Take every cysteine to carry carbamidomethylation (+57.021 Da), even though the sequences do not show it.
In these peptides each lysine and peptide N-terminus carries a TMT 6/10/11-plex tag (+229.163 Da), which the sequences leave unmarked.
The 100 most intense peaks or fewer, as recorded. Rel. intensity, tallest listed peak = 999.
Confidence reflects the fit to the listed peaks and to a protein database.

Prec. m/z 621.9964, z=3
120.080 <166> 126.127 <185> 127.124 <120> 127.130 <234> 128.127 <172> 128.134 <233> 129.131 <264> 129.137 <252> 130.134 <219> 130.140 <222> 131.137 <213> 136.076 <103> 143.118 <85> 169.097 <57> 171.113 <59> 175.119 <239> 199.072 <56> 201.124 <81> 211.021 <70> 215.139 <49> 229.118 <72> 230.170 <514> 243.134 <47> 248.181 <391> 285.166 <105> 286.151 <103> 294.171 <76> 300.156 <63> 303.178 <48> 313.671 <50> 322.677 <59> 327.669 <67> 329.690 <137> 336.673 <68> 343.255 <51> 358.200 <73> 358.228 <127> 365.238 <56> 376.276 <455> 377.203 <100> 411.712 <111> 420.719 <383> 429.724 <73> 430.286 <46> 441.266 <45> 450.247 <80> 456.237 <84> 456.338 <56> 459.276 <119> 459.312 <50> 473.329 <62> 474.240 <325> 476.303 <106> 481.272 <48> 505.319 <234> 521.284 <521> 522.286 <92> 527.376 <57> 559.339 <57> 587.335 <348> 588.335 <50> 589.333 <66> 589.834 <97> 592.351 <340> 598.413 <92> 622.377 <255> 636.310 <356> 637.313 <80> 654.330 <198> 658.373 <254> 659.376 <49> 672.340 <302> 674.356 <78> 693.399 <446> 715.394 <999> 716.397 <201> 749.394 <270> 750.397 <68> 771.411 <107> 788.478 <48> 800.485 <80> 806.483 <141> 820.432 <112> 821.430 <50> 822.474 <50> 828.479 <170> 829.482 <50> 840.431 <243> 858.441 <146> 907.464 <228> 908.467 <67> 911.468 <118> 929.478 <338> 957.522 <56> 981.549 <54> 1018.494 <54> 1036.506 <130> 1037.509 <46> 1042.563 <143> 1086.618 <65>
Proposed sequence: QTQAGLESAIDAFQR
How sure: 0.99
Monoisotopic mass: 1862.9689 Da; Intensity explained: 53%; Cleavages seen: 14 of 14; Protein: Rhophilin-2 (RHPN2, Q8IUC4); Protein's organism: Homo sapiens; Measured neutral mass: 1862.967 Da; Order not shown by the fragments: none
Peak annotations: y1 = 175.119, y2 = 303.178, y3 = 450.247, y4 = 521.284, y5 = 636.310, y6 = 749.394, y7 = 820.432, y8 = 907.464, y9 = 1036.506, b1 = 358.228, b2 = 459.276, b3 = 587.335, b4 = 658.373, b5 = 715.394, b6 = 828.479, b7 = 957.522, y2-H2O = 285.166, y2-NH3 = 286.151, y9-H2O = 1018.494, b2-H2O = 441.266, a3 = 559.339, a6 = 800.485, internal-GLE = 300.156, F immonium = 120.080, tag ion = 230.170, tag reporter = 126.127, tag reporter = 127.124, tag reporter = 127.130, tag reporter = 128.127, tag reporter = 128.134, tag reporter = 129.131, tag reporter = 129.137, tag reporter = 130.134, tag reporter = 130.140, tag reporter = 131.137, y4 iso1 = 522.286, b3 iso1 = 588.335, y5 iso1 = 637.313, b4 iso1 = 659.376, b5 iso1 = 716.397, y6 iso1 = 750.397, y7 iso1 = 821.430, b6 iso1 = 829.482, y8 iso1 = 908.467, y9 iso1 = 1037.509

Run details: Sampled organism(s): Homo sapiens. The sample: material: lung tissue; clinical group: never-smoker lung adenocarcinoma without EGFR or ALK alteration; extract: tryptic peptides, high-pH reversed-phase fraction, global proteome; fraction: 7. Cleaved with trypsin. These are HCD spectra acquired on Q Exactive.